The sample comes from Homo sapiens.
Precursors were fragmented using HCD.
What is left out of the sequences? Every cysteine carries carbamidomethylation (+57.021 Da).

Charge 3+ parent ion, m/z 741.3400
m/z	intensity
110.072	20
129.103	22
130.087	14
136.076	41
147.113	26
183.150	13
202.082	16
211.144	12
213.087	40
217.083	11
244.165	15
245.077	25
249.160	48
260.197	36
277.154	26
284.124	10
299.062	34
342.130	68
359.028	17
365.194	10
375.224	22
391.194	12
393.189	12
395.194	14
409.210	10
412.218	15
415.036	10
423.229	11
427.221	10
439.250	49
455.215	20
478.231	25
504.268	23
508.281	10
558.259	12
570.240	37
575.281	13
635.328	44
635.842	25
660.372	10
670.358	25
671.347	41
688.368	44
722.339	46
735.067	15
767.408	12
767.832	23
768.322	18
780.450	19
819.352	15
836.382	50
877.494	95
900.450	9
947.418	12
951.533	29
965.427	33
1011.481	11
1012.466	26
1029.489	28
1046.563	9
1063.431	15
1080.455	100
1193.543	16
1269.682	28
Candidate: YLNSPLPDEIDENSMEDIK, probable
PTMs: none; Molecular formula: C95H148N22O37S; Calculated mass: 2221.0096 Da; Mass error: -5.2 ppm; Cleavages seen: 15 of 18
Explained peaks: 1080.455 -> y9 | 342.130 -> internal-PDE | 836.382 -> y7 | 249.160 -> a2 | 722.339 -> y6 | 688.368 -> b6 | 136.076 -> Y immonium | 671.347 -> b6-NH3 | 213.087 -> internal-PD | 570.240 -> internal-PDEID | 260.197 -> y2 | 965.427 -> y8 | 1029.489 -> b9 | 147.113 -> y1 | 277.154 -> b2 | 1012.466 -> b9-NH3 | 245.077 -> internal-DE | 670.358 -> b6-H2O | 478.231 -> b4 | 767.832 -> y13²⁺ | 504.268 -> y4 | 375.224 -> y3 | 129.103 -> y1-H2O | 455.215 -> internal-LPDE | 202.082 -> internal-NS | 1193.543 -> y10 | 412.218 -> internal-LNSP | 1063.431 -> y9-NH3 | 819.352 -> y7-NH3 | 130.087 -> y1-NH3 | 575.281 -> b5 | 183.150 -> internal-PL-CO | 767.408 -> b7-H2O | 391.194 -> b3 | 947.418 -> y8-H2O | 211.144 -> internal-PL | 558.259 -> b5-NH3 | 1011.481 -> b9-H2O | 217.083 -> internal-DE-CO | 660.372 -> a6 | 900.450 -> b8